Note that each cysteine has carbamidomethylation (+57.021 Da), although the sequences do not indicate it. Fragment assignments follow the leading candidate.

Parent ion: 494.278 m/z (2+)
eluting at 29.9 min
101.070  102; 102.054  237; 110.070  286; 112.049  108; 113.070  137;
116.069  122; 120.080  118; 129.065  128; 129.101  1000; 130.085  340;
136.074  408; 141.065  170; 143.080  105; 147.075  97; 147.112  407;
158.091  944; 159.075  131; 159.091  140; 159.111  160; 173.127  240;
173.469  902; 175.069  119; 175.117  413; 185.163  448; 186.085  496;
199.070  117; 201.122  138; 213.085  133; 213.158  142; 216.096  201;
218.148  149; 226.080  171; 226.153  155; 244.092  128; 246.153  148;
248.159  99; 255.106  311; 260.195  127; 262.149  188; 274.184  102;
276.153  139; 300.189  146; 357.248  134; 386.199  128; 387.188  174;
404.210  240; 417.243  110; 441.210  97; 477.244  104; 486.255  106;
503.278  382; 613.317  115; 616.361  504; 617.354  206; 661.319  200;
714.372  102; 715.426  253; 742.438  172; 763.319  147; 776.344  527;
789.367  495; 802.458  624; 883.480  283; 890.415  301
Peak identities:
ion	m/z
y1	147.112
y2	276.153
y3	404.210
y4	503.278
y5	616.361
y6	715.426
y7	802.458
b2	186.085
y1-18	129.101
y1-17	130.085
y3-18	386.199
y3-17	387.188
y4-17	486.255
b3-18	255.106
a2	158.091
internal SVI	300.189
Imm-Q	101.070
Imm-E	102.054
Proposed peptides:
- NASVIVQEK (99%)
Modified residues: none | Molecular formula: C42H74N12O15 | Bond coverage: 7 of 8 | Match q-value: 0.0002 | Order not shown by the fragments: N1-A2

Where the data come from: Species: Labeo rohita. SDS lysis, FASP trypsin digestion, C18 tip cleanup; 1 ug peptides on Easy-nLC 1200 with Orbitrap Fusion, 120 min gradient, DDA, label-free quantification. Experimental condition: material: intestine tissue; treatment: vehicle (PBS injection); time: 48 hours post infection. Protease used: trypsin. Recorded with HCD fragmentation (instrument: Orbitrap Fusion).